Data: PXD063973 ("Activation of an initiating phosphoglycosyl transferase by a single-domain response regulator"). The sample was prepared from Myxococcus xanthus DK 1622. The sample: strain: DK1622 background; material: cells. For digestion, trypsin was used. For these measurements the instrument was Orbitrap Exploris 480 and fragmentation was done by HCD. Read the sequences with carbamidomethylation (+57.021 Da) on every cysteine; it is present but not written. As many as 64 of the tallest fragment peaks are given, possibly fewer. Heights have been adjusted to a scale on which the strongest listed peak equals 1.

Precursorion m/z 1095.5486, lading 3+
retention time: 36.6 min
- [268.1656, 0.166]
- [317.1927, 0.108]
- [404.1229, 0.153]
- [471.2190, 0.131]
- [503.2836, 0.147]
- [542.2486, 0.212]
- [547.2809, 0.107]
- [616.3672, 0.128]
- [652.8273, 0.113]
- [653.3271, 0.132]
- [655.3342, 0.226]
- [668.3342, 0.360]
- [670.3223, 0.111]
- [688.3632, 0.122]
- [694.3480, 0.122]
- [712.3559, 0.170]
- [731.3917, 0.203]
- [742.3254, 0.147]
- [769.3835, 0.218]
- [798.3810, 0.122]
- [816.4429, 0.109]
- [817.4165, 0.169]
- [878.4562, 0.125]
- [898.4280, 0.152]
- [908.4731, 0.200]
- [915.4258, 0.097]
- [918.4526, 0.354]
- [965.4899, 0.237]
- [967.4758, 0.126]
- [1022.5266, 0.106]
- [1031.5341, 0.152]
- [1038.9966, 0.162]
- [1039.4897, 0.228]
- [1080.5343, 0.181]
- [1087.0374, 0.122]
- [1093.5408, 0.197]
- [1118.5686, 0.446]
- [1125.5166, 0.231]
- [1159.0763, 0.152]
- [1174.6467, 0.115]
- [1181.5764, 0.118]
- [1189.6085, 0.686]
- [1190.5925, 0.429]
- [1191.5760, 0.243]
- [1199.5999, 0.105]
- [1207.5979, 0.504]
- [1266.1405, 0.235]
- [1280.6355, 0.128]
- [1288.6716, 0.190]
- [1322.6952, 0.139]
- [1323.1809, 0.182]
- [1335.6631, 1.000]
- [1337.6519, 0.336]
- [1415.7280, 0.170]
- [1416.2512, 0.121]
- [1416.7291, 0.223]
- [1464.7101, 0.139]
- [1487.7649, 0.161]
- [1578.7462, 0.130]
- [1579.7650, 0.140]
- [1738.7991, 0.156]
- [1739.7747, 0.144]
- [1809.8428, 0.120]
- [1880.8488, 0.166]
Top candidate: AAQAEAQVESLTVGQGGAEAQVASLTEELEAAR, probability 99%
PTMs: none; Chemical formula: C136H226N40O54; Precursor mass error: +2.2 ppm; Matched intensity: 36%; Backbone bonds with an ion: 17 of 32; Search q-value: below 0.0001; From protein: Uncharacterized protein (MXAN_1142, Q1DD71); Organism: Myxococcus xanthus; Residues the ladder does not order: A1-E5, S10-T12, V13-G14, Q15-E19, E28-E30, A31-R33
Ion assignments:
- [268.1656, 0.166] <none>
- [317.1927, 0.108] <y3>
- [404.1229, 0.153] <none>
- [471.2190, 0.131] <b5>
- [503.2836, 0.147] <none>
- [542.2486, 0.212] <b6>
- [547.2809, 0.107] <none>
- [616.3672, 0.128] <none>
- [652.8273, 0.113] <none>
- [653.3271, 0.132] <none>
- [655.3342, 0.226] <none>
- [668.3342, 0.360] <none>
- [670.3223, 0.111] <b7>
- [688.3632, 0.122] <y6>
- [694.3480, 0.122] <none>
- [712.3559, 0.170] <none>
- [731.3917, 0.203] <none>
- [742.3254, 0.147] <none>
- [769.3835, 0.218] <b8>
- [798.3810, 0.122] <none>
- [816.4429, 0.109] <none>
- [817.4165, 0.169] <y7>
- [878.4562, 0.125] <none>
- [898.4280, 0.152] <b9>
- [908.4731, 0.200] <none>
- [915.4258, 0.097] <none>
- [918.4526, 0.354] <y8>
- [965.4899, 0.237] <y19++>
- [967.4758, 0.126] <none>
- [1022.5266, 0.106] <none>
- [1031.5341, 0.152] <y9>
- [1038.9966, 0.162] <none>
- [1039.4897, 0.228] <none>
- [1080.5343, 0.181] <b11-H2O>
- [1087.0374, 0.122] <none>
- [1093.5408, 0.197] <none>
- [1118.5686, 0.446] <y10>
- [1125.5166, 0.231] <none>
- [1159.0763, 0.152] <none>
- [1174.6467, 0.115] <none>
- [1181.5764, 0.118] <b12-H2O>
- [1189.6085, 0.686] <y11>
- [1190.5925, 0.429] <none>
- [1191.5760, 0.243] <none>
- [1199.5999, 0.105] <b12>
- [1207.5979, 0.504] <none>
- [1266.1405, 0.235] <none>
- [1280.6355, 0.128] <b13-H2O>
- [1288.6716, 0.190] <y12>
- [1322.6952, 0.139] <none>
- [1323.1809, 0.182] <none>
- [1335.6631, 1.000] <none>
- [1337.6519, 0.336] <b14-H2O>
- [1415.7280, 0.170] <none>
- [1416.2512, 0.121] <none>
- [1416.7291, 0.223] <y13>
- [1464.7101, 0.139] <none>
- [1487.7649, 0.161] <y14>
- [1578.7462, 0.130] <none>
- [1579.7650, 0.140] <b17-H2O>
- [1738.7991, 0.156] <none>
- [1739.7747, 0.144] <none>
- [1809.8428, 0.120] <none>
- [1880.8488, 0.166] <none>
Apparently also in the isolation window: SPIDELGPVNANPVAACNEPLCSFDLDQLK [z=3] - 503.28 [y4] | 616.37 [y5] | 655.33 [b6] | 712.36 [b7] | 731.39 [y6] | 878.46 [y7] | 908.47 [b9] | 1125.52 [y9] | 1207.60 [b12] | 1335.66 [y11] | 1464.71 [y12] | 1578.75 [y13] | 1880.85 [y16]